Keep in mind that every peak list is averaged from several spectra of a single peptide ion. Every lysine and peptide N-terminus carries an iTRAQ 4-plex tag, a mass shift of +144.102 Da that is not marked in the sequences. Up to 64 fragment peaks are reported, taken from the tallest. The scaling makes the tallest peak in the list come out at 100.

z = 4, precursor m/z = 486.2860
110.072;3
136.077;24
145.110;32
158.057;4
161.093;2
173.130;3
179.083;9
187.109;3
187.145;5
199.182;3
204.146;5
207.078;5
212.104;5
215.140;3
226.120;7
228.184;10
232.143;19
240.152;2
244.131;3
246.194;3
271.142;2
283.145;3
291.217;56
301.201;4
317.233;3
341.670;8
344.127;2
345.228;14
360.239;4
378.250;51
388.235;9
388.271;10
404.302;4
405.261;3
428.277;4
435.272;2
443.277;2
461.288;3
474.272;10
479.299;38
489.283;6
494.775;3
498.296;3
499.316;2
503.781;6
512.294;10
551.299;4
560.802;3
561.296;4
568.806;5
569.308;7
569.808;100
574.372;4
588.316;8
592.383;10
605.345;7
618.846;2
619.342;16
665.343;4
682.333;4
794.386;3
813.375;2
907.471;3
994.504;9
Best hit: SIENYKDVILTSK
Estimated probability: 99%
Modifications: only the fixed ones; Monoisotopic mass: 1941.1148 Da; Matched intensity: 73%; Protein: Phosphoglycerate kinase (PGK, P27362); Residues: 319-331; Species: Plasmodium falciparum
Fragment assignments: imm. Y (136.077), intact tag (145.110), internal LT-CO (187.145), a1 (204.146), internal LT (215.140), b1 (232.143), y3²⁺ (240.152), y1 (291.217), a2 (317.233), b2 (345.228), y2-H2O (360.239), y2 (378.250), internal KD (388.235), y3-H2O (461.288), b3 (474.272), y3 (479.299), b6-NH3²⁺ (503.781), b6²⁺ (512.294), internal YKD (551.299), b7-H2O²⁺ (560.802), b7-NH3²⁺ (561.296), b7²⁺ (569.808), y4-H2O (574.372), b4 (588.316), y4 (592.383), b8²⁺ (619.342), internal NYKD (665.343)

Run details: The biological source of the sample is Plasmodium falciparum. The spectra were recorded with HCD fragmentation.